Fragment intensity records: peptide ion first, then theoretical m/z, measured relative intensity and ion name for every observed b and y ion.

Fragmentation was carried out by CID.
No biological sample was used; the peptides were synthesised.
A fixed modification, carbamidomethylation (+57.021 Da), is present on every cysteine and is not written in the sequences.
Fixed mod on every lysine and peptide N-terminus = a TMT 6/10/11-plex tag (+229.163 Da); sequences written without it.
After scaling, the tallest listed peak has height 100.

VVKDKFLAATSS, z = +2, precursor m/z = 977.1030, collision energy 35
{329.2386, 4%} (b1)
{428.3070, 3%} (b2)
{696.3563, 2%} (y7)
{702.9627, 26%} (b6²⁺)
{759.5048, 49%} (b7²⁺)
{763.4531, 2%} (y10²⁺)
{785.5649, 11%} (b3)
{795.0233, 100%} (b8²⁺)
{812.9874, 9%} (y11²⁺)
{830.5419, 88%} (b9²⁺)
{881.0657, 46%} (b10²⁺)
{900.5919, 100%} (b4)
{924.5817, 30%} (b11²⁺)
{1053.6141, 58%} (y8)
{1168.6411, 7%} (y9)
{1257.8497, 2%} (b5)
{1404.9182, 2%} (b6)
{1518.0022, 2%} (b7)
{1525.8990, 5%} (y10)
{1589.0393, 1%} (b8)
{1624.9674, 6%} (y11)

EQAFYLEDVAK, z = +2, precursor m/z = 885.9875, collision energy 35
{359.2128, 12%} (b1)
{376.2757, 25%} (y1)
{447.3128, 13%} (y2)
{452.2711, 2%} (y6²⁺)
{487.2714, 20%} (b2)
{533.8027, 2%} (y7²⁺)
{546.3813, 57%} (y3)
{558.3085, 27%} (b3)
{607.3369, 3%} (y8²⁺)
{642.8555, 2%} (y9²⁺)
{661.4082, 20%} (y4)
{705.3769, 37%} (b4)
{706.8848, 17%} (y10²⁺)
{790.4508, 29%} (y5)
{868.4402, 100%} (b5)
{903.5349, 21%} (y6)
{981.5243, 17%} (b6)
{1066.5981, 29%} (y7)
{1110.5669, 19%} (b7)
{1213.6666, 26%} (y8)
{1225.5939, 70%} (b8)
{1284.7037, 15%} (y9)
{1324.6622, 14%} (b9)
{1395.6993, 19%} (b10)
{1412.7623, 8%} (y10)

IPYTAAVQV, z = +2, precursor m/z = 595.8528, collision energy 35
{246.1448, 31%} (y2)
{343.2543, 12%} (b1)
{345.2133, 12%} (y3)
{487.2875, 6%} (y5)
{588.3351, 81%} (y6)
{775.4551, 12%} (b5)
{846.4922, 69%} (b6)
{848.4512, 19%} (y8)
{945.5607, 100%} (b7)

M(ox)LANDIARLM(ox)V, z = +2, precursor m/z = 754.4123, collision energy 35
{377.2056, 10%} (b1)
{490.2897, 5%} (b2)
{534.3068, 19%} (y4)
{561.3268, 10%} (b3)
{566.3132, 19%} (y10²⁺)
{605.3439, 5%} (y5)
{622.3552, 10%} (b9²⁺)
{675.3697, 10%} (b4)
{695.8729, 100%} (b10²⁺)
{718.4280, 90%} (y6)
{790.3967, 76%} (b5)
{903.4807, 5%} (b6)
{947.4979, 10%} (y8)
{974.5178, 5%} (b7)
{1018.5350, 10%} (y9)
{1131.6190, 14%} (y10)

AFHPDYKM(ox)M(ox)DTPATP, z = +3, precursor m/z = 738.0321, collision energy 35
{385.2082, 9%} (y4)
{399.2108, 17%} (b5²⁺)
{486.2558, 9%} (y5)
{585.3347, 48%} (b3)
{659.3714, 26%} (b7²⁺)
{748.3182, 13%} (y7)
{797.4144, 4%} (b5)
{806.4068, 4%} (b9²⁺)
{814.3809, 22%} (y12²⁺)
{863.9203, 78%} (b10²⁺)
{882.9103, 26%} (y13²⁺)
{914.4442, 100%} (b11²⁺)
{998.4891, 30%} (b13²⁺)
{1049.0129, 13%} (b14²⁺)
{1317.7356, 4%} (b7)